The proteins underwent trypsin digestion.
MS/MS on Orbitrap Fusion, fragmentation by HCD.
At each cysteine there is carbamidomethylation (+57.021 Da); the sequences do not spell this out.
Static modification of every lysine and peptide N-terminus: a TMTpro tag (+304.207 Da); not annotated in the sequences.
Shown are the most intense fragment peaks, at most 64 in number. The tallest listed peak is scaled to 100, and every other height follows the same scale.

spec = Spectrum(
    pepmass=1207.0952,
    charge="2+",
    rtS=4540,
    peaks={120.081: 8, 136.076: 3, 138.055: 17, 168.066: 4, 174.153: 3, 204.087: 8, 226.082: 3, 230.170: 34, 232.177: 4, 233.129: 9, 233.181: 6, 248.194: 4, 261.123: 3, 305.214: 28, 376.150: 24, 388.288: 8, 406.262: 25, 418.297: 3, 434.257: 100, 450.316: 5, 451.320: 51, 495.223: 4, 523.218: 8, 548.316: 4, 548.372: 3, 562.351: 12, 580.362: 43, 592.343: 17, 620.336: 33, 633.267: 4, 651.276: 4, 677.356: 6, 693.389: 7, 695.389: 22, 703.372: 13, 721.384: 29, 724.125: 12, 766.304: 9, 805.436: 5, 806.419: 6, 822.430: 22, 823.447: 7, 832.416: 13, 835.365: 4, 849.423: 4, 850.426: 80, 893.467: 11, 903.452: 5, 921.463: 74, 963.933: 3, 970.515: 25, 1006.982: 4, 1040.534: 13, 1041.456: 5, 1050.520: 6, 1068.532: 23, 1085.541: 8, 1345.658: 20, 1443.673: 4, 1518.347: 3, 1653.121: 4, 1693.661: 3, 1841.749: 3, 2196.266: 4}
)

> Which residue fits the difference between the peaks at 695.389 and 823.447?
Gap 128.058: glutamine (Q), residue mass 128.059.

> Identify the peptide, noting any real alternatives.
- EWTEAFPYDFQDEK (prob. 0.99)

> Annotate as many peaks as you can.
451.320 [y1], 580.362 [y2], 695.389 [y3], 823.447 [y4], 970.515 [y5], 1085.541 [y6], 1345.658 [y8], 434.257 [b1], 620.336 [b2], 721.384 [b3], 850.426 [b4], 921.463 [b5], 1068.532 [b6], 1443.673 [b9], 562.351 [y2-H2O], 805.436 [y4-H2O], 806.419 [y4-NH3], 703.372 [b3-H2O], 832.416 [b4-H2O], 903.452 [b5-H2O], 1050.520 [b6-H2O], 406.262 [a1], 592.343 [a2], 693.389 [a3], 822.430 [a4], 893.467 [a5], 1040.534 [a6], 233.129 [int. PY-CO], 261.123 [int. PY], 376.150 [int. PYD], 523.218 [int. FPYD], 651.276 [int. PYDFQ], 766.304 [int. PYDFQD], 120.081 [imm(F)], 136.076 [imm(Y)], 305.214 [tag ion]